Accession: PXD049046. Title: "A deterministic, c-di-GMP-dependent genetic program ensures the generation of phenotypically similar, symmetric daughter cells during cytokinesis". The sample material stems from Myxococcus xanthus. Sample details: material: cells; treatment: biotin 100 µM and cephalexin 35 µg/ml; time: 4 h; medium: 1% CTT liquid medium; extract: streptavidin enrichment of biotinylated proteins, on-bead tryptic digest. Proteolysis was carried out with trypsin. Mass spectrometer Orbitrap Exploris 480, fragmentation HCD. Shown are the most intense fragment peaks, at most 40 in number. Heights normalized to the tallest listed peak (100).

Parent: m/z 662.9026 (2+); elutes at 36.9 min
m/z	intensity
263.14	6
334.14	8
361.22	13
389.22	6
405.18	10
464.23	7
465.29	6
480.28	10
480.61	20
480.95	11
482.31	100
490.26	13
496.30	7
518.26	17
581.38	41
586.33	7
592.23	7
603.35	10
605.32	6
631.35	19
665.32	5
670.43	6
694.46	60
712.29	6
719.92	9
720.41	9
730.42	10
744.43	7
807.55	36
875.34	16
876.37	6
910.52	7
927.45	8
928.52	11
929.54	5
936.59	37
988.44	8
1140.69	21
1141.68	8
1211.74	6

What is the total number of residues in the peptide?
A total of 12 residues.

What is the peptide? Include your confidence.
LAGFEILVPPLR, probability 0.99

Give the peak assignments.
y4 482.31
y5 581.38
y6 694.46
y7 807.55
y8 936.59
b4 389.22
b5 518.26
b6 631.35
b7 744.43
y4-NH3 465.29
a4 361.22
a5 490.26
a6 603.35
internal GFE 334.14
internal AGFE 405.18